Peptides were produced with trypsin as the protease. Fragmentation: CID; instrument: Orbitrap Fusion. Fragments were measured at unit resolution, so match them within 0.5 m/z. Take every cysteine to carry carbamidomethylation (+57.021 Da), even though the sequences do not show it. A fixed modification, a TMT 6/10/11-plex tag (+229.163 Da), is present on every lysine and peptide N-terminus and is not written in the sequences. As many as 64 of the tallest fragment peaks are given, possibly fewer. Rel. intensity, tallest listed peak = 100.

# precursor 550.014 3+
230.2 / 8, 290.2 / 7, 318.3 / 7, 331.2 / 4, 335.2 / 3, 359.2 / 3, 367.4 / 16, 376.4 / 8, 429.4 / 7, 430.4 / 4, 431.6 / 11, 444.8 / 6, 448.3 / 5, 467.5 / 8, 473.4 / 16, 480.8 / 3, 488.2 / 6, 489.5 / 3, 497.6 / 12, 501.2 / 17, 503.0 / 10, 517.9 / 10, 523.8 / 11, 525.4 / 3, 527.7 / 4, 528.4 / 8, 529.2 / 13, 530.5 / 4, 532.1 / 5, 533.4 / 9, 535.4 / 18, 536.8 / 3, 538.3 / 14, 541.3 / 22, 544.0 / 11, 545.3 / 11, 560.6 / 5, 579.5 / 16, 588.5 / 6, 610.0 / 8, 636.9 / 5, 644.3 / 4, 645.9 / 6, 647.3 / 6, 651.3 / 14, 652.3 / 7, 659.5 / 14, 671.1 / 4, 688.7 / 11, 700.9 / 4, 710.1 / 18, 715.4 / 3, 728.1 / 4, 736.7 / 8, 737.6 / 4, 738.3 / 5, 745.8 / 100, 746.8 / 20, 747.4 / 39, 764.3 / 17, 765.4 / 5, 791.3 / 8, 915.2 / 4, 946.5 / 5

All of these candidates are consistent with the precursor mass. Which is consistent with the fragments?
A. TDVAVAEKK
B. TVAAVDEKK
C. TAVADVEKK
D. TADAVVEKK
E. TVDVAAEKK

Which one? E, TVDVAAEKK. b and y ions that find a matching peak: 10 for A, 12 for B, 8 for C, 9 for D and 14 for E.

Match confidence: 0.99
Assignments: y2++ 367.4, y8++ 659.5, b3 545.3, y5++ 503.0, y4++ 467.5, y1 376.4, y7++ 610.0, b8++ 636.9, b1 331.2, b4 644.3, b5 715.4, y1-NH3 359.2